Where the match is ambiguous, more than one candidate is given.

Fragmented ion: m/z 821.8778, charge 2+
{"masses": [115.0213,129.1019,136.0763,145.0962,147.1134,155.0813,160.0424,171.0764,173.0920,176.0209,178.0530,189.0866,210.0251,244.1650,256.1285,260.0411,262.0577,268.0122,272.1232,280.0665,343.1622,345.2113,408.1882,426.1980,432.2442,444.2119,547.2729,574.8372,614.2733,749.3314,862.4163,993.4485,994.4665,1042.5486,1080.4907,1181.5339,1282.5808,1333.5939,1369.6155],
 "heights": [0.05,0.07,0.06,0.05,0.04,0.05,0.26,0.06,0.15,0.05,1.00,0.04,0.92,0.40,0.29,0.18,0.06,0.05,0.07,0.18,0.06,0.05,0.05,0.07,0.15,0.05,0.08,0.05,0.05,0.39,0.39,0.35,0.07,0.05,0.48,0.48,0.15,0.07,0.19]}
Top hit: ATTSTTSMLSDDSTPK
Confidence: 0.99
Modifications: none
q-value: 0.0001
Source protein: Sodium/hydrogen exchanger 2 (NHX2, Q56XP4)
Protein positions: 450-465
Species: Arabidopsis thaliana
Stretches of unproven order: A1-T2, S10-D11
Peak annotations:
y1: 147.1134
y2: 244.1650
y3: 345.2113
y4: 432.2442
y5: 547.2729
y7: 749.3314
y8: 862.4163
y9: 993.4485
y10: 1080.4907
y11: 1181.5339
y12: 1282.5808
y13: 1369.6155
b2: 173.0920
y1-H2O: 129.1019
b2-H2O: 155.0813
b3-H2O: 256.1285
b4-H2O: 343.1622
b5-H2O: 444.2119
a2: 145.0962
int(TS-H2O): 171.0764
int(TS): 189.0866

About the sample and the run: The biological source of the sample is Arabidopsis thaliana. The sample: strain: Col-0; material: flower buds. Digest: trypsin. Mass spectrometer: Q Exactive.